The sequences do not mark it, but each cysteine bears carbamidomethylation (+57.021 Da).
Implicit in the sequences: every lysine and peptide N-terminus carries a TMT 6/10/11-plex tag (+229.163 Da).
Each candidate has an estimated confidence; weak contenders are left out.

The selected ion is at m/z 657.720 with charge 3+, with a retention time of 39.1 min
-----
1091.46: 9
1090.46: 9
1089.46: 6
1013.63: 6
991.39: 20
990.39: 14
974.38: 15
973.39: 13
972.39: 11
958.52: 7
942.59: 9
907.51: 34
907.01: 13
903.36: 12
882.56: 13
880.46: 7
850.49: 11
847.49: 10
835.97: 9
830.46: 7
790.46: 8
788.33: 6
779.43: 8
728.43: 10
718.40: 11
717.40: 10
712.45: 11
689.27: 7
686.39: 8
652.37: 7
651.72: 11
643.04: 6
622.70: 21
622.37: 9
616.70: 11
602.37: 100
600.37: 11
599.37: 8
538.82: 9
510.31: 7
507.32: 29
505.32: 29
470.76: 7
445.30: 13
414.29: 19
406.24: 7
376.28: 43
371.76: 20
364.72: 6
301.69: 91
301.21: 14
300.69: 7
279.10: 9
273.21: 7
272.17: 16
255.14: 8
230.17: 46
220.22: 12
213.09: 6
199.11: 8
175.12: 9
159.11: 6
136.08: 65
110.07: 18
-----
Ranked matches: {"ALWQTEAAELKPR": 0.99}
Mods: only the fixed ones
Formula: C84[13C]8H149N21[15N]2O24
Calculated monoisotopic mass: 1970.1355 Da
Intensity explained: 26%
Protein: Maltokinase (treS, A0ABX6NFE5)
Position in protein: 730-742
Protein's organism: Oceanidesulfovibrio marinus
Fragment annotation:
-----
1091.46: 9 unknown
1090.46: 9 unknown
1089.46: 6 unknown
1013.63: 6 y7
991.39: 20 unknown
990.39: 14 unknown
974.38: 15 unknown
973.39: 13 unknown
972.39: 11 unknown
958.52: 7 b6
942.59: 9 y6
907.51: 34 unknown
907.01: 13 unknown
903.36: 12 unknown
882.56: 13 unknown
880.46: 7 unknown
850.49: 11 b11++
847.49: 10 unknown
835.97: 9 y12++
830.46: 7 unknown
790.46: 8 unknown
788.33: 6 unknown
779.43: 8 y11++
728.43: 10 b4
718.40: 11 unknown
717.40: 10 unknown
712.45: 11 unknown
689.27: 7 unknown
686.39: 8 y10++
652.37: 7 unknown
651.72: 11 prec-H2O+++
643.04: 6 unknown
622.70: 21 unknown
622.37: 9 y9++
616.70: 11 unknown
602.37: 100 unknown
600.37: 11 b3
599.37: 8 unknown
538.82: 9 unknown
510.31: 7 unknown
507.32: 29 y7++
505.32: 29 unknown
470.76: 7 unknown
445.30: 13 unknown
414.29: 19 b2
406.24: 7 unknown
376.28: 43 unknown
371.76: 20 y4++
364.72: 6 unknown
301.69: 91 unknown
301.21: 14 b1
300.69: 7 unknown
279.10: 9 unknown
273.21: 7 a1
272.17: 16 y2
255.14: 8 y2-NH3
230.17: 46 tag ion
220.22: 12 unknown
213.09: 6 unknown
199.11: 8 unknown
175.12: 9 y1
159.11: 6 unknown
136.08: 65 unknown
110.07: 18 unknown
-----

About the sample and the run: Sample organism: Oceanidesulfovibrio marinus. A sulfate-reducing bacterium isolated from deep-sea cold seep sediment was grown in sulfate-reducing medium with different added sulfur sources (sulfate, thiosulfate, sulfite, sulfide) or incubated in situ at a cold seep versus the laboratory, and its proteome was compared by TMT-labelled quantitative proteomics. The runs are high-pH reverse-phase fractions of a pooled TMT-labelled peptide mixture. The sample: run type: fraction series; strain: CS1; material: cells. The proteins underwent trypsin digestion. Instrument: Q Exactive Plus, HCD.